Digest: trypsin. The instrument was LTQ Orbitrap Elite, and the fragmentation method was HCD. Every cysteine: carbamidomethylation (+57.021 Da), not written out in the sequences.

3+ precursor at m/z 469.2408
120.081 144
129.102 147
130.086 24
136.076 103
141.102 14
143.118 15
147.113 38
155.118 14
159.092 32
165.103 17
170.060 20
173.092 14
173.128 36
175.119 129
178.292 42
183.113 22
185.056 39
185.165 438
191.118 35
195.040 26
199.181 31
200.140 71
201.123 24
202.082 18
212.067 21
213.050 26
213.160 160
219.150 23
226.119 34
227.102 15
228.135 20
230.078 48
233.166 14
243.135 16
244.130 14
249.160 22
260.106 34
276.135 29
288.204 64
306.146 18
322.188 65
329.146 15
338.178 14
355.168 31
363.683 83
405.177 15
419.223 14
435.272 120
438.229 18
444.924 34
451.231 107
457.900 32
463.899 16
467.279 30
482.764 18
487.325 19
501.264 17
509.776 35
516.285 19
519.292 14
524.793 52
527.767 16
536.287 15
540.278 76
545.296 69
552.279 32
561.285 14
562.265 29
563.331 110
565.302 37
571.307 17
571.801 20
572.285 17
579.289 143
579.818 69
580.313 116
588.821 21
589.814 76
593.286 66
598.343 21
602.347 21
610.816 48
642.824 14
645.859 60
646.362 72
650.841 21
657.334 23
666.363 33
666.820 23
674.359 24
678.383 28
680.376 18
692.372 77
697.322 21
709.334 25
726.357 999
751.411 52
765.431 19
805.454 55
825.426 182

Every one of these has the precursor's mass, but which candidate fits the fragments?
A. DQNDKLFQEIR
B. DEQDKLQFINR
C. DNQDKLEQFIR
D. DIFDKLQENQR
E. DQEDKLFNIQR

Which one? C, DNQDKLEQFIR. For the b and y ions, the match counts are 7 for A, 1 for B, 10 for C, 2 for D and 2 for E.

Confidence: almost certain, 99%
Matched peaks:
  120.08 imm(F)
  175.12 y1
  435.27 y3
  580.31 y9-NH3++
  563.33 y4
  692.37 y5
  579.82 y9-H2O++
  288.20 y2
  805.45 y6
  524.79 y8++
  230.08 b2
  467.28 y7++
  213.05 b2-NH3
  674.36 y5-H2O
  588.82 y9++
  697.32 b6-NH3
  212.07 b2-H2O
  516.29 y8-NH3++
  202.08 a2
  405.18 internal-EQF
  338.18 y5-NH3++